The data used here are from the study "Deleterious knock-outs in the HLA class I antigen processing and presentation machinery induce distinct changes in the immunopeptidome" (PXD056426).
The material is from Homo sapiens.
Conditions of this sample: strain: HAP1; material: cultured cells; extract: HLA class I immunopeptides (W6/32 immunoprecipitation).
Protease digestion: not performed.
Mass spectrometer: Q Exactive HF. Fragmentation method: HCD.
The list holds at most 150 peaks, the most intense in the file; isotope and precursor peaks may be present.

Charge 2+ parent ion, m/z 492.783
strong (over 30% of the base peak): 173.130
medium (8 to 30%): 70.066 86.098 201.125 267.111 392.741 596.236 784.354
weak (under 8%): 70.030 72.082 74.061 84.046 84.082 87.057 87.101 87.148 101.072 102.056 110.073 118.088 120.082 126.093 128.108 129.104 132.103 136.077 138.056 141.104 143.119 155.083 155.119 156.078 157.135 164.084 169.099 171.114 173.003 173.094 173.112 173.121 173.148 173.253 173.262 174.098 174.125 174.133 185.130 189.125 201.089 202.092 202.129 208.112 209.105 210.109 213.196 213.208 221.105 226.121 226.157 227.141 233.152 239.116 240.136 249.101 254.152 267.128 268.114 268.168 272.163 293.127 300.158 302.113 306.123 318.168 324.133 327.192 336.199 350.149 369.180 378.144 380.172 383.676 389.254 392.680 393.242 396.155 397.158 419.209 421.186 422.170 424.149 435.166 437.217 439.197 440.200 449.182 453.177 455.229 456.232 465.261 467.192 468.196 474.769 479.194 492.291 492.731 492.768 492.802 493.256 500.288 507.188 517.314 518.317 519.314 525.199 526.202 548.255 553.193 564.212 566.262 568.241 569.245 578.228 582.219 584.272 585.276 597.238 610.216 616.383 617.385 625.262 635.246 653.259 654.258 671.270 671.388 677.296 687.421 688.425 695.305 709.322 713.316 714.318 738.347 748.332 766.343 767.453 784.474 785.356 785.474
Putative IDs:
* AEPAVQRTL | 99%
Formula: C42H73N13O14
Theoretical neutral mass: 983.5400 Da
Stretches of unproven order: A1-E2
Ions assigned: imm(P) (70.066), imm(V) (72.082), imm(T) (74.061), imm(E-H2O) (84.046), imm(L/I) (86.098), imm(L/I) iso1 (87.101), imm(Q) (101.072), imm(E) (102.056), y(1) (132.103), a(2) (173.094), b(2) (201.089), b(2) iso1 (202.092), y(2) (233.152), int(PAV) (268.168), b(4) (369.180), y(3) (389.254), y(7)²⁺ (392.741), y(7)²⁺ iso1 (393.242), y(4)-NH3 (500.288), y(4) (517.314), y(4) iso1 (518.317), y(5) (616.383), y(5) iso1 (617.385), y(6) (687.421), y(6) iso1 (688.425), y(7)-NH3 (767.453), y(7) (784.474), y(7) iso1 (785.474)